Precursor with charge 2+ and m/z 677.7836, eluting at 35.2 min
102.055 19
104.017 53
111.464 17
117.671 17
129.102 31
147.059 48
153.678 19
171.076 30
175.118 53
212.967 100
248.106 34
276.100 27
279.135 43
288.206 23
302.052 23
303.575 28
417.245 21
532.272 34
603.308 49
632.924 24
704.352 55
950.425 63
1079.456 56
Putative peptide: C(pam)TEDMTADELR (prob. 99%)
Modified residues: propionamide on C1 | Calculated monoisotopic mass: 1353.5541 Da | Explained intensity: 56% | Bonds covered: 8 of 10 | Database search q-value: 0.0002 | From protein: TAR DNA-binding protein 43 (TARDBP, G3MX91) | Protein positions: 198-208 | Observed mass: 1353.553 Da | Residues the ladder does not order: C1-T2, D4-M5
Peak annotations:
950.425  y8
1079.456  y9
704.352  y6
175.118  y1
603.308  y5
147.059  a1
532.272  y4
248.106  a2
276.100  b2
288.206  y2
417.245  y3
102.055  imm. E

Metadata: This one is from Bos taurus. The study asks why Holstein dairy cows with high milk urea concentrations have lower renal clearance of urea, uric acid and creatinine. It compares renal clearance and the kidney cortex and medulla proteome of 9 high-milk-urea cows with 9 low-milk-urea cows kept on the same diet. Conditions of this sample: strain: German Holstein; material: kidney cortex and medulla; medium: total mixed ration, 15% crude protein. Protease for the digest: trypsin. Measured on Q Exactive HF.